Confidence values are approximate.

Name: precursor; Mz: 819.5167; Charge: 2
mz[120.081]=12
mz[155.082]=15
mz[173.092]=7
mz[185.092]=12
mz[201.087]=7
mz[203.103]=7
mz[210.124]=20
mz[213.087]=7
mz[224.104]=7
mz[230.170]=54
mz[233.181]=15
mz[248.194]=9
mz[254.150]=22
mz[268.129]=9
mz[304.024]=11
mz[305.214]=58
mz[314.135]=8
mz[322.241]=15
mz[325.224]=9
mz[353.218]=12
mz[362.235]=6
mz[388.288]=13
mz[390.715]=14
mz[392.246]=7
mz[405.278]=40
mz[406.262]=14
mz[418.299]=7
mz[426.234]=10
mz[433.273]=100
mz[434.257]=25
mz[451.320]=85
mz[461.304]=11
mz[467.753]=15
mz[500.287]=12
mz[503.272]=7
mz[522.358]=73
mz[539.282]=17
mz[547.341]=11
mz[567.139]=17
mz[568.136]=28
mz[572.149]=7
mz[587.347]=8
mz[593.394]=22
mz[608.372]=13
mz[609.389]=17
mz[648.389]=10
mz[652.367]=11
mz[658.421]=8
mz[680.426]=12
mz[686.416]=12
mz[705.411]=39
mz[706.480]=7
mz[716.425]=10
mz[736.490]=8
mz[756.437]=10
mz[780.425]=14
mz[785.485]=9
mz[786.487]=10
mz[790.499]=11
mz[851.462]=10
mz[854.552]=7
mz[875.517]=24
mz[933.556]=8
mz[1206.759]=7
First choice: [TMTpro]-QPGVVFIAAK[TMTpro]
Confidence in the match: 99%
Modified residues: a TMTpro tag on the N-terminus and a TMTpro tag on K10; Matched intensity: 43%; Backbone bonds with an ion: 8 of 9; Neutral mass: 1637.019 Da
Fragment assignments: 433.273 = b1, 451.320 = y1, 522.358 = y2, 305.214 = tag ion, 405.278 = a1, 254.150 = int. PGV, 593.394 = y3, 353.218 = int. PGVV, 500.287 = int. PGVVF, 686.416 = b4, 120.081 = immonium F, 785.485 = b5, 587.347 = b3, 658.421 = a4, 706.480 = y4

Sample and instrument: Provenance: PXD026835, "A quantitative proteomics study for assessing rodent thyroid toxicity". This one is from Rattus norvegicus. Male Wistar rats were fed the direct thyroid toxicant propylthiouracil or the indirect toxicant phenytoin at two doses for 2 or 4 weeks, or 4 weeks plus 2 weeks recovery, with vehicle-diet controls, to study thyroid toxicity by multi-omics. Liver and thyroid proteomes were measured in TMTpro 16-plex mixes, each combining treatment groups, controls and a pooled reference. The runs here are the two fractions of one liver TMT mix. Experimental condition: strain: Wistar (RjHan:WI), male; material: liver; fraction: 1. The peptides result from digestion with trypsin. Measured on Q Exactive HF (HCD).